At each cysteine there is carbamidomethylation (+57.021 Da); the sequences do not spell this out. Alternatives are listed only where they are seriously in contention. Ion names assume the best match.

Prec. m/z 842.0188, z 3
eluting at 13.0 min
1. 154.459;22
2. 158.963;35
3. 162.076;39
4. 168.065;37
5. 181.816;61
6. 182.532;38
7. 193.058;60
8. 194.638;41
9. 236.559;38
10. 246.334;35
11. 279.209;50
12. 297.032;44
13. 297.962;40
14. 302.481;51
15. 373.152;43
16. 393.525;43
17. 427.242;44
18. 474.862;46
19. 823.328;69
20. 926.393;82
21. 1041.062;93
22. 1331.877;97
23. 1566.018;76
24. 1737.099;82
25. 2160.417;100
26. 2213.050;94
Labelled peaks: y16++ 926.393
Candidates, best first:
#1 IPDSEMLMDEGTSDEKGHM[Oxidation]EEK [doubtful]
#2 IPDSEMLM[Oxidation]DEGTSDEKGHMEEK [doubtful]

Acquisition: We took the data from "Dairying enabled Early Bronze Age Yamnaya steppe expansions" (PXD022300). The sample under study is from Homo sapiens. Recorded for this sample: material: dental calculus (ancient). Enzyme used for proteolysis: trypsin. Analysis was carried out on Q Exactive HF.